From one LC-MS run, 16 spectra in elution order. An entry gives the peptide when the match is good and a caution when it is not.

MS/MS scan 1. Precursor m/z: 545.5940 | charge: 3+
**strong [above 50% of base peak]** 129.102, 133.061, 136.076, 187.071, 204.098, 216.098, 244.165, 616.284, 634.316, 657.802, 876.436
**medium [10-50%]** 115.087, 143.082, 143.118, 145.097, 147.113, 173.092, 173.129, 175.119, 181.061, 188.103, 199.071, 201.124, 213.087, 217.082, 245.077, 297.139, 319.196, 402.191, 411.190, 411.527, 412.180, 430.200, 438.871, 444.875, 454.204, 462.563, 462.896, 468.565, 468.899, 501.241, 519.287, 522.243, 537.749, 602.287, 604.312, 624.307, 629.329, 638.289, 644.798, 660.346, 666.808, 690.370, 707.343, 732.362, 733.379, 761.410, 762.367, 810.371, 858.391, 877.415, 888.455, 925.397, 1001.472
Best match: AAEHANLHSYHTVAN (confidence 0.85)
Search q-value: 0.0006 | Species: Giardia intestinalis | Neutral mass: 1633.760 Da
Peak labels:
133.06 → y1
204.10 → y2
143.08 → b2
707.34 → b7
616.28 → b11^2
666.81 → b12^2
187.07 → y2-NH3
657.80 → b12-H2O^2
115.09 → a2
136.08 → immonium Y

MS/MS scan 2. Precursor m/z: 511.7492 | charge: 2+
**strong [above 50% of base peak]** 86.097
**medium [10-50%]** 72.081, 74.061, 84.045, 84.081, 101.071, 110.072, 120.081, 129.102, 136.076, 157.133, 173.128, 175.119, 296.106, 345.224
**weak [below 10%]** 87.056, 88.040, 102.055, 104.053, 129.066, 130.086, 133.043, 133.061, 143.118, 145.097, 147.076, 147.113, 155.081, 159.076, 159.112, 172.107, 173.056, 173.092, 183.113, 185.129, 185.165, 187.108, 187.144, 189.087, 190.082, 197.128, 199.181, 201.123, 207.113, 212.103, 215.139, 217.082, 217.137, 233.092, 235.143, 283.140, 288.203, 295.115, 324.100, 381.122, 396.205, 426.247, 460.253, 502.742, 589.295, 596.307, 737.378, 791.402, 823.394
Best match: QASFED(cam)IR (confidence 0.60)
Neutral mass: 1021.484 Da
Peak labels:
175.12 → y1
288.20 → y2
460.25 → y3
589.30 → y4
823.39 → y6
101.07 → a1
172.11 → a2
502.74 → precursor-H2O^2
84.05 → immonium E-H2O
86.10 → immonium L/I
102.06 → immonium E
120.08 → immonium F

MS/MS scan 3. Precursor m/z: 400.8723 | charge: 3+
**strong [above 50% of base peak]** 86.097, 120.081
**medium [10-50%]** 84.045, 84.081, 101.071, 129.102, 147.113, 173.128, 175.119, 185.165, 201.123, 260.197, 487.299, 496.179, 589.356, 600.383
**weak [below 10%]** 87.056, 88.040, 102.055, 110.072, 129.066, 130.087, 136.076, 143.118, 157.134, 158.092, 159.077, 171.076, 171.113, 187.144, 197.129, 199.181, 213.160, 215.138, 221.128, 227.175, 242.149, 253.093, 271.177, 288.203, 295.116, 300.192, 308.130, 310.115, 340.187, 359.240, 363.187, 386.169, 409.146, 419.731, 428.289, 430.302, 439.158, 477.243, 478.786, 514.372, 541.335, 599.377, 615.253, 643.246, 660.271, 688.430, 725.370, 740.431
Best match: DH(cam)EGFQAVLK (confidence 0.30) or (cam)-DHEGFQAVLK (confidence 0.30) or D(cam)HEGFQAVLK (confidence 0.10)
Neutral mass: 1199.595 Da
Peak labels (top candidate):
147.11 → y1
260.20 → y2
430.30 → y4
310.12 → b2
439.16 → b3
496.18 → b4
643.25 → b5
129.10 → y1-H2O
130.09 → y1-NH3
541.34 → y5-NH3
88.04 → a1
615.25 → a5
143.12 → internal AV-CO
171.11 → internal AV
185.17 → internal VL-CO
213.16 → internal VL
84.05 → immonium E-H2O
84.08 → immonium K-NH3
86.10 → immonium L/I
101.07 → immonium Q
102.06 → immonium E
110.07 → immonium H
120.08 → immonium F

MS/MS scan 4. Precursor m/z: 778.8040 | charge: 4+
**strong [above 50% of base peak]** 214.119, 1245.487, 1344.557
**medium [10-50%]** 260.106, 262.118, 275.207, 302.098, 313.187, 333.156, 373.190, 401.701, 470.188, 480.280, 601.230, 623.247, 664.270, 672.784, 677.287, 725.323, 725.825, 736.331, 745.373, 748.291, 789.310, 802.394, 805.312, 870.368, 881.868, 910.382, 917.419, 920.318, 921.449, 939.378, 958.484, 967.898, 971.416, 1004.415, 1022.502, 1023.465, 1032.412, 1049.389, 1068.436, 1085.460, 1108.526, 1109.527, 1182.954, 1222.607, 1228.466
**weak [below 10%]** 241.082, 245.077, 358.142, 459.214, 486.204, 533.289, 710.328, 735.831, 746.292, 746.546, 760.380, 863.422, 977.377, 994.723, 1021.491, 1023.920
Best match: MPEGADFGDEE(cam)DDDNKDEEDGPDEEKK (confidence 0.20) or MPEGADFGDEED(cam)DDNKDEEDGPDEEKK (confidence 0.10) or MPEGADFGDEEDDDNKDEE(cam)DGPDEEKK (confidence 0.10) or MPEGADFGDEEDDDNKD(cam)EEDGPDEEKK (confidence 0.05)
Neutral mass: 3111.187 Da
Peak labels (top candidate):
275.21 → y2
533.29 → y4
745.37 → y6
373.19 → y6^2
802.39 → y7
401.70 → y7^2
917.42 → y8
459.21 → y8^2
881.87 → y15^2
939.38 → y16^2
1032.41 → y17^2
1182.95 → y20^2
358.14 → b3
486.20 → b5
601.23 → b6
748.29 → b7
805.31 → b8
1049.39 → b10
302.10 → internal GDE
470.19 → internal PEGAD

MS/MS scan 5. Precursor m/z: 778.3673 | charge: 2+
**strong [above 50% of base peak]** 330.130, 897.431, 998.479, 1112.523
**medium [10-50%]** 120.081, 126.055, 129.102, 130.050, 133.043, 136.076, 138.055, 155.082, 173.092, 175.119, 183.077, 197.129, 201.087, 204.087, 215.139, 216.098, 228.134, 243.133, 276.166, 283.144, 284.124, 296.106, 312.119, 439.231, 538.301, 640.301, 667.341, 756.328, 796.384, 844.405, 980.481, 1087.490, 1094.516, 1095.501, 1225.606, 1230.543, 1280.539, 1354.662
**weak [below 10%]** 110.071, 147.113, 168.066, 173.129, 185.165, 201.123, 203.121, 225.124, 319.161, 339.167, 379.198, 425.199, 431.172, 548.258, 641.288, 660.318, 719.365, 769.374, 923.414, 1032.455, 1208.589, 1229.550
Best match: EAELNTTEEVYTR at M+1 (confidence 0.99)
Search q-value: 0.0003 | Species: Giardia intestinalis | Neutral mass: 1554.720 Da (M+1 peak)
Peak labels:
175.12 → y1
276.17 → y2
439.23 → y3
538.30 → y4
667.34 → y5
796.38 → y6
897.43 → y7
998.48 → y8
1112.52 → y9
1225.61 → y10
201.09 → b2
330.13 → b3
1094.52 → y9-H2O
1095.50 → y9-NH3
1208.59 → y10-NH3
183.08 → b2-H2O
312.12 → b3-H2O
425.20 → b4-H2O
173.09 → a2
215.14 → internal EL-CO
216.10 → internal NT
225.12 → internal EL-H2O
228.13 → internal LN
243.13 → internal EL
136.08 → immonium Y

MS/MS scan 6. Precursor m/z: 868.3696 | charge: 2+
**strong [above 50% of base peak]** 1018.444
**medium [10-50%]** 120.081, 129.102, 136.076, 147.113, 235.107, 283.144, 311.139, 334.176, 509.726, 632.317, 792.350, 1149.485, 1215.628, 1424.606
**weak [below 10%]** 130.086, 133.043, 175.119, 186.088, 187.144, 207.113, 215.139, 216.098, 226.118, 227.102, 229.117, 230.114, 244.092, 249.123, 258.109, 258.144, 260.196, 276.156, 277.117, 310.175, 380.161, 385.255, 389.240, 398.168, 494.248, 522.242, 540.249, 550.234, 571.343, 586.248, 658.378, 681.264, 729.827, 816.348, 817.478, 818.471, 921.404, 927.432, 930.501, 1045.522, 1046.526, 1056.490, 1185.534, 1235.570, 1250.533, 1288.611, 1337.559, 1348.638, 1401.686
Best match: FYSSTMPEC(cam)PSC(cam)LR at M+1 (confidence 0.99)
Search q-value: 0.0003 | Species: Giardia intestinalis | Neutral mass: 1734.725 Da (M+1 peak)
Peak labels:
175.12 → y1
632.32 → y5
792.35 → y6
1018.44 → y8
509.73 → y8^2
1149.49 → y9
1250.53 → y10
1337.56 → y11
1424.61 → y12
311.14 → b2
398.17 → b3
586.25 → b5
380.16 → b3-H2O
283.14 → a2
227.10 → internal PE
120.08 → immonium F
133.04 → immonium C(cam)
136.08 → immonium Y

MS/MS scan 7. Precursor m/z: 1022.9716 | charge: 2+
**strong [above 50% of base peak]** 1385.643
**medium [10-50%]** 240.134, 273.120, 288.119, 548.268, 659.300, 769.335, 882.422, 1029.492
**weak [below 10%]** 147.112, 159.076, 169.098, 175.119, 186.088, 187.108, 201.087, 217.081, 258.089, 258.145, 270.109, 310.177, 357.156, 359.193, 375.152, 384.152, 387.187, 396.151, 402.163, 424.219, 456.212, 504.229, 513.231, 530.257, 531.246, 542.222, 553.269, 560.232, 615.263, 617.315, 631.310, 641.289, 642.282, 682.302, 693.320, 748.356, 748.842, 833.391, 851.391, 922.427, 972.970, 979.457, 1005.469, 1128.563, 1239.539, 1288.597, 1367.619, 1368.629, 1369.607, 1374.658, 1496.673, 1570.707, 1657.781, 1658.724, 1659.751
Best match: VSAESGQPC(cam)VFLSEENYK at M+1 (confidence 0.99)
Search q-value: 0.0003 | Species: Giardia intestinalis | Neutral mass: 2043.929 Da (M+1 peak)
Peak labels:
147.11 → y1
310.18 → y2
424.22 → y3
553.27 → y4
682.30 → y5
769.34 → y6
882.42 → y7
1029.49 → y8
1128.56 → y9
1288.60 → y10
1385.64 → y11
693.32 → y11^2
1570.71 → y13
187.11 → b2
258.15 → b3
387.19 → b4
531.25 → b6
659.30 → b7
1367.62 → y11-H2O
1368.63 → y11-NH3
1496.67 → y12-NH3
748.36 → y12-H2O^2
748.84 → y12-NH3^2
169.10 → b2-H2O
240.13 → b3-H2O
456.21 → b5-H2O
513.23 → b6-H2O
641.29 → b7-H2O
642.28 → b7-NH3
359.19 → a4
631.31 → a7
159.08 → internal SA
186.09 → internal GQ
201.09 → internal AE
217.08 → internal ES
258.09 → internal PC(cam)
270.11 → internal SAE-H2O
273.12 → internal SGQ
288.12 → internal SAE
375.15 → internal SAES
402.16 → internal ESGQ
504.23 → internal PC(cam)VF
617.32 → internal PC(cam)VFL

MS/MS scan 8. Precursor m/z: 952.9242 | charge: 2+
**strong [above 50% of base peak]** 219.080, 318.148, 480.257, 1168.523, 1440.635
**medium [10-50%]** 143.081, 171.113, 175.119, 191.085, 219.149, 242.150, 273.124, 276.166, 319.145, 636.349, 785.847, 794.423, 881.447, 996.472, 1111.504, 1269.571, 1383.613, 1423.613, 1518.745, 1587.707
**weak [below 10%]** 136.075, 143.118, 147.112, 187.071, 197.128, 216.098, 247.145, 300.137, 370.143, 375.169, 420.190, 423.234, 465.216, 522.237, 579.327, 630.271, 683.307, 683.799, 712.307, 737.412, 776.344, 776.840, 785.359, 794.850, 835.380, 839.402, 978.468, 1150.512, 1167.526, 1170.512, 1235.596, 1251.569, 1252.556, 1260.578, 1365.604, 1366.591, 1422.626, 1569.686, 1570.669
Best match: SMVFGNTGDDSGTGVGFTR (confidence 0.99)
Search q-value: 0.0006 | Neutral mass: 1903.834 Da
Peak labels:
175.12 → y1
276.17 → y2
423.23 → y3
480.26 → y4
579.33 → y5
636.35 → y6
881.45 → y9
996.47 → y10
1111.50 → y11
1168.52 → y12
1269.57 → y13
1383.61 → y14
1440.64 → y15
1587.71 → y16
219.08 → b2
318.15 → b3
465.22 → b4
522.24 → b5
978.47 → y10-H2O
1150.51 → y12-H2O
1251.57 → y13-H2O
1365.60 → y14-H2O
1366.59 → y14-NH3
683.31 → y14-H2O^2
683.80 → y14-NH3^2
1422.63 → y15-H2O
1423.61 → y15-NH3
712.31 → y15-NH3^2
1569.69 → y16-H2O
1570.67 → y16-NH3
785.85 → y16-NH3^2
835.38 → y17-NH3^2
300.14 → b3-H2O
776.34 → b8-H2O
191.09 → a2
216.10 → internal NT
219.15 → internal VF-CO
247.15 → internal VF
420.19 → internal FGNT

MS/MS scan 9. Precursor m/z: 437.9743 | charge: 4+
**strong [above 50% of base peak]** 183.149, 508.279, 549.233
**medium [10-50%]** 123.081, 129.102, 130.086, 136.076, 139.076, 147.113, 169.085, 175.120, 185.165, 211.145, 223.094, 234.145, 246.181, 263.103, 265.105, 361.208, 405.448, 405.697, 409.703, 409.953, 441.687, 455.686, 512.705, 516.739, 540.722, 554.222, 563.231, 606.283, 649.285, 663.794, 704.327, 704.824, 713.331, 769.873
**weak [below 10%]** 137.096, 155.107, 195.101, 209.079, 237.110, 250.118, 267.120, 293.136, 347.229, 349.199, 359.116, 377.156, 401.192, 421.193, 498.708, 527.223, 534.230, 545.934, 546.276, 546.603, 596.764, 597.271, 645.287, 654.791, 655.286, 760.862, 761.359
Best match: IPIVDNNLIDEQLSK, carrying a calcium ion in place of two protons (+37.947 Da) at an undetermined site (confidence 0.90)
Species: Giardia intestinalis | Neutral mass: 1747.868 Da
Peak labels:
147.11 → y1
234.15 → y2
347.23 → y3
606.28 → y10^2
663.79 → y11^2
713.33 → y12^2
769.87 → y13^2
409.70 → y14^4
211.15 → b2
129.10 → y1-H2O
130.09 → y1-NH3
597.27 → y10-H2O^2
654.79 → y11-H2O^2
655.29 → y11-NH3^2
704.33 → y12-H2O^2
704.82 → y12-NH3^2
760.86 → y13-H2O^2
761.36 → y13-NH3^2
183.15 → a2
409.95 → y14^4 isotope

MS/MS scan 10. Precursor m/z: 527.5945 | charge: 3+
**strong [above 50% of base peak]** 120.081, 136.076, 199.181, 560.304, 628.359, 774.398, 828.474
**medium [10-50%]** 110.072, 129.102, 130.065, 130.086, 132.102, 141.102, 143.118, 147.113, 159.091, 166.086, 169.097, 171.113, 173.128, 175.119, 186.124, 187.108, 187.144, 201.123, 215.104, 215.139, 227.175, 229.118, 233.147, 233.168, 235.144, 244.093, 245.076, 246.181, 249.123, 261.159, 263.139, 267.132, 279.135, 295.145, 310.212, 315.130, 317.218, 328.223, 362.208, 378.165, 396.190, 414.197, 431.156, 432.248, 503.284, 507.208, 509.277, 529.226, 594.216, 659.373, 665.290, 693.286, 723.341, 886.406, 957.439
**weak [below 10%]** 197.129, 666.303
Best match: YVDEWIDVGADAVK at M+1 (confidence 0.99)
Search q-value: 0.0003 | Species: Giardia intestinalis | Neutral mass: 1579.762 Da (M+1 peak)
Peak labels:
147.11 → y1
246.18 → y2
317.22 → y3
432.25 → y4
503.28 → y5
560.30 → y6
659.37 → y7
774.40 → y8
263.14 → b2
378.17 → b3
507.21 → b4
693.29 → b5
129.10 → y1-H2O
130.09 → y1-NH3
235.14 → a2
665.29 → a5
244.09 → internal GAD
315.13 → internal GADA
431.16 → internal DEW
136.08 → immonium Y
159.09 → immonium W

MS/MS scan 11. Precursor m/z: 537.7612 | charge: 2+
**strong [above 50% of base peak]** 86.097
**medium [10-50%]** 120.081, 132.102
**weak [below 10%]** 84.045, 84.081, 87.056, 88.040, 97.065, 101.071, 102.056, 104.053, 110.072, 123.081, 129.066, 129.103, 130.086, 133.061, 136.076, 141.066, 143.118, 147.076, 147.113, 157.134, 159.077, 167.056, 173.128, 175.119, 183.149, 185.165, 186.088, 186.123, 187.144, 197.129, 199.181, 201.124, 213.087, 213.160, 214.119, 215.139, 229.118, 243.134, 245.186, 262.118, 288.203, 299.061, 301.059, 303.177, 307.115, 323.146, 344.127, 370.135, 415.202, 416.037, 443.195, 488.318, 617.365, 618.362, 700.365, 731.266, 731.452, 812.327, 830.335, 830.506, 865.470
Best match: GGASDPDMVLL (confidence 0.55)
Neutral mass: 1073.508 Da
Peak labels:
132.10 → y1
245.19 → y2
186.09 → b3
731.27 → b8
830.34 → b9
370.14 → b5-H2O
812.33 → b9-H2O
87.06 → a2
101.07 → internal GA-CO
129.07 → internal GA
141.07 → internal AS-H2O
159.08 → internal AS
185.17 → internal VL-CO
213.09 → internal DP
213.16 → internal VL
344.13 → internal PDM
443.20 → internal PDMV
86.10 → immonium L/I
88.04 → immonium D
104.05 → immonium M

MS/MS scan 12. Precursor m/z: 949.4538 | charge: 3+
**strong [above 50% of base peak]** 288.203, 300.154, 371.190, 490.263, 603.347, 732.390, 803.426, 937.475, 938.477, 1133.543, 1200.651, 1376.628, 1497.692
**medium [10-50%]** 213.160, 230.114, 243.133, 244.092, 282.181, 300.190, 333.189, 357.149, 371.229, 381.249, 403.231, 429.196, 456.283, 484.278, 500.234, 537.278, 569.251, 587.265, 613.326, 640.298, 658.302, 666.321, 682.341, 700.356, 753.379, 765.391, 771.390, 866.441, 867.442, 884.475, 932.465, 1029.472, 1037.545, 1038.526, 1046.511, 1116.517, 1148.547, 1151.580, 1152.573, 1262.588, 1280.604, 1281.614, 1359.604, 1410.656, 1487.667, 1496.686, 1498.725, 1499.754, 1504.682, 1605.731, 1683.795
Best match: AIADIESAIGNNATQNESNEAELSDLR at M+1 (confidence 0.98)
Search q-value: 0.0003 | Species: Giardia intestinalis | Neutral mass: 2845.340 Da (M+1 peak)
Peak labels:
288.20 → y2
403.23 → y3
490.26 → y4
603.35 → y5
732.39 → y6
803.43 → y7
932.47 → y8
1046.51 → y9
1133.54 → y10
1262.59 → y11
1376.63 → y12
1504.68 → y13
1605.73 → y14
371.19 → b4
484.28 → b5
613.33 → b6
700.36 → b7
771.39 → b8
884.48 → b9
1116.52 → y10-NH3
1359.60 → y12-NH3
1487.67 → y13-NH3
682.34 → b7-H2O
753.38 → b8-H2O
1151.58 → b12-H2O
456.28 → a5
230.11 → internal TQ
243.13 → internal IE
244.09 → internal NE
300.15 → internal IAD
429.20 → internal ADIE

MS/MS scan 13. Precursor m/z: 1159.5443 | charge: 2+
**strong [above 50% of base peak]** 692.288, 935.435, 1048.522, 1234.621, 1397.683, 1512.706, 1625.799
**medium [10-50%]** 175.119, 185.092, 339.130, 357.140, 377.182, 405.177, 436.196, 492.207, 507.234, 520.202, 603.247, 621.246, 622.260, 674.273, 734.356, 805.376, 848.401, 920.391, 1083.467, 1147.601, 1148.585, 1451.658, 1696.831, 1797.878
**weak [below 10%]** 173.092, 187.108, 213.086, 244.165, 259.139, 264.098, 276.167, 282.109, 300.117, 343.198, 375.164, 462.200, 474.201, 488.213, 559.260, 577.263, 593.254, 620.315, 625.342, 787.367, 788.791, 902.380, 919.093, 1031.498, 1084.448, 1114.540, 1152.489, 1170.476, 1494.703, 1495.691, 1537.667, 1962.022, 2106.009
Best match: DPSGYTALDYSVISNNIAC(cam)TR at M+1 (confidence 0.99)
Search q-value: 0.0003 | Species: Giardia intestinalis | Neutral mass: 2317.074 Da (M+1 peak)
Peak labels:
175.12 → y1
276.17 → y2
436.20 → y3
507.23 → y4
620.32 → y5
734.36 → y6
848.40 → y7
935.44 → y8
1048.52 → y9
1147.60 → y10
1234.62 → y11
1397.68 → y12
1512.71 → y13
1625.80 → y14
1696.83 → y15
1797.88 → y16
213.09 → b2
300.12 → b3
357.14 → b4
520.20 → b5
621.25 → b6
692.29 → b7
805.38 → b8
920.39 → b9
1083.47 → b10
259.14 → y2-NH3
1031.50 → y9-NH3
1494.70 → y13-H2O
1495.69 → y13-NH3
282.11 → b3-H2O
339.13 → b4-H2O
603.25 → b6-H2O
674.27 → b7-H2O
787.37 → b8-H2O
902.38 → b9-H2O
1152.49 → b11-H2O
1451.66 → b14-H2O
185.09 → a2
492.21 → a5
593.25 → a6
173.09 → internal TA
187.11 → internal SV
405.18 → internal PSGY
577.26 → internal PSGYTA

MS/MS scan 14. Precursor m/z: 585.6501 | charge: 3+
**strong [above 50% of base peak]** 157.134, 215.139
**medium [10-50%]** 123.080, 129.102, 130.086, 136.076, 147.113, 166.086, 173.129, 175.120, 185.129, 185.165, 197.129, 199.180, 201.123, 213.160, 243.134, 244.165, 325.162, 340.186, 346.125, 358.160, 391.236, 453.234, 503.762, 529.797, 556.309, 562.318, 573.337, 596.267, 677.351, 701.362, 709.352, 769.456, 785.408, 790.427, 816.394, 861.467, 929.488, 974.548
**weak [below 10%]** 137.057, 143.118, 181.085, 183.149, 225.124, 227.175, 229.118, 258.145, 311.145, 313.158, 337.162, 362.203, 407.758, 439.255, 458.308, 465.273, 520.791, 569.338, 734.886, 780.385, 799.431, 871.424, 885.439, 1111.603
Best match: ALTDELHLALDSLNTK at M+1 (confidence 0.99)
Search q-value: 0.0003 | Species: Giardia intestinalis | Neutral mass: 1753.928 Da (M+1 peak)
Peak labels:
147.11 → y1
362.20 → y3
562.32 → y5
677.35 → y6
790.43 → y7
861.47 → y8
974.55 → y9
1111.60 → y10
556.31 → y10^2
734.89 → y13^2
785.41 → y14^2
185.13 → b2
780.39 → b7
129.10 → y1-H2O
130.09 → y1-NH3
157.13 → a2
346.13 → internal TDE
358.16 → internal DEL

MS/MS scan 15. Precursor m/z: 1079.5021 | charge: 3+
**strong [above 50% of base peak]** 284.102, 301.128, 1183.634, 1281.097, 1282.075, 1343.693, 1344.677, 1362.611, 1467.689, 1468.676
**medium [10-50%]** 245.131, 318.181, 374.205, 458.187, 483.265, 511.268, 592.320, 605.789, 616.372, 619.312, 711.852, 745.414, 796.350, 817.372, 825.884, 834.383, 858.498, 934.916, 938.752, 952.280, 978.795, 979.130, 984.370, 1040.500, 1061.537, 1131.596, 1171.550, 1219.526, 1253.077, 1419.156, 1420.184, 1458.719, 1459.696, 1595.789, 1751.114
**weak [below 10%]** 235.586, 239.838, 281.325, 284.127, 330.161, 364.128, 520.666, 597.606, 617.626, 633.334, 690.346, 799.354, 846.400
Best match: WNPLYGYESC(cam)QLQHDPDC(cam)LLELENLK at M+2 (confidence 0.90)
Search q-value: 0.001 | Species: Giardia intestinalis | Neutral mass: 3235.484 Da (M+2 peak)
Peak labels:
616.37 → y5
745.41 → y6
858.50 → y7
1131.60 → y9
1343.69 → y11
1458.72 → y12
1595.79 → y13
1281.10 → y21^2
1362.61 → y22^2
1419.16 → y23^2
1467.69 → y24^2
978.80 → y24^3
301.13 → b2
511.27 → b4
284.10 → b2-NH3
979.13 → y24^3 isotope

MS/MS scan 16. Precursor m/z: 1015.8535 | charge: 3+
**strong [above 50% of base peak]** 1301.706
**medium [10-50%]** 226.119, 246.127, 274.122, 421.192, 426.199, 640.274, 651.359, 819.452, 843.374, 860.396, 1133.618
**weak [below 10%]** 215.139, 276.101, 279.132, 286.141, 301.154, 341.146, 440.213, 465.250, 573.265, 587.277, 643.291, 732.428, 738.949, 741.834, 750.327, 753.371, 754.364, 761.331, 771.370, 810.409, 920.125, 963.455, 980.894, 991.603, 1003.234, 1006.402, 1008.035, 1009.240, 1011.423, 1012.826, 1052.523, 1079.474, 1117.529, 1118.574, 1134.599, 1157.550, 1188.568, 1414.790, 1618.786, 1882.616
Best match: C(cam)IFPENVPAGAEMTLIPAGGSISGTVNTLK at M+1 (confidence 0.90)
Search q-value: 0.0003 | Species: Giardia intestinalis | Neutral mass: 3044.539 Da (M+1 peak)
Peak labels:
732.43 → y7
819.45 → y8
1133.62 → y12
1301.71 → y14
651.36 → y14^2
1414.79 → y15
274.12 → b2
421.19 → b3
761.33 → b6
860.40 → b7
843.37 → b7-NH3
246.13 → a2
215.14 → internal TL
226.12 → internal PAG
341.15 → internal PEN
426.20 → internal PAGAE
440.21 → internal PENV

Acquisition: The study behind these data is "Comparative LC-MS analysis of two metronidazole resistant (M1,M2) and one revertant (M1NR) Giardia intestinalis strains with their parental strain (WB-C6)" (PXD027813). The sample comes from Giardia lamblia ATCC 50803. Trophozoites grown to 80% confluence in TYI-S-33, PBS-washed pellets lysed in octyl glucopyranoside/6 M urea, reduced, alkylated, on-filter trypsin digest; label-free 150 min C18 reversed-phase gradient on Q Exactive Plus Orbitrap. Sample details: material: trophozoite cells; medium: TYI-S-33; strain: WB-C6; genotype: parental, metronidazole sensitive. The digest was prepared with trypsin. Tandem mass spectra were obtained on Q Exactive Plus by means of HCD fragmentation.